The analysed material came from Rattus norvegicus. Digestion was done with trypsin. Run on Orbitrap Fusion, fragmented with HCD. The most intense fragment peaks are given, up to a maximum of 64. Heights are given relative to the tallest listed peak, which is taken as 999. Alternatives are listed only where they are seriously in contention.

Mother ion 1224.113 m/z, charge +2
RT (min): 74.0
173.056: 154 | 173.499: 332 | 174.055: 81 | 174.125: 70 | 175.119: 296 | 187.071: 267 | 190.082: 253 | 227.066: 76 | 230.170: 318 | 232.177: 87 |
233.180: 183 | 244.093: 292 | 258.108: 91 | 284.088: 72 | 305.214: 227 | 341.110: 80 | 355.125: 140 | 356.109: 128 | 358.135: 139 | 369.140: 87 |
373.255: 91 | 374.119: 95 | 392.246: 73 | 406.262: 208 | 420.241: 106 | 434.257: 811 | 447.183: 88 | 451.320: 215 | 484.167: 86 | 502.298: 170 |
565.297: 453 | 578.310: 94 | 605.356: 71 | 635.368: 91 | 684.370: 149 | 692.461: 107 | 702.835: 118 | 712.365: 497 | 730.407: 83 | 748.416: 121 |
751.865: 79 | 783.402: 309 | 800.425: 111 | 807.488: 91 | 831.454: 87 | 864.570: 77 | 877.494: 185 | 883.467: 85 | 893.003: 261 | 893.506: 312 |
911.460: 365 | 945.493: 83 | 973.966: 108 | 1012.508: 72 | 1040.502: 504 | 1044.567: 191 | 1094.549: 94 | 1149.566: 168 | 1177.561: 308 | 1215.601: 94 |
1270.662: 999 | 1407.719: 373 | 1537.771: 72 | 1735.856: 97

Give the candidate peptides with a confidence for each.
(+304.21)-EMFAQEHPEVNSLEEVVR - 99%

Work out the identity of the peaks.
175.119 y1, 258.108 internal-QE, 305.214 whole tag, 373.255 y3, 406.262 a1, 434.257 b1, 502.298 y4, 565.297 b2, 684.370 a3, 712.365 b3, 751.865 b10^2+, 783.402 b4, 831.454 y7, 883.467 a5, 911.460 b5, 945.493 y8, 1012.508 a6, 1040.502 b6, 1044.567 y9, 1149.566 a7, 1177.561 b7, 1215.601 p-NH3^2+, 1270.662 y11, 1407.719 y12, 1735.856 y15

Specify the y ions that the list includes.
y1, y3, y4, y7, y8, y9, y11, y12 and y15.

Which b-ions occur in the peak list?
b1, b2, b3, b4, b5, b6, b7 and b10.

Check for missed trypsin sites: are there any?
No site was missed.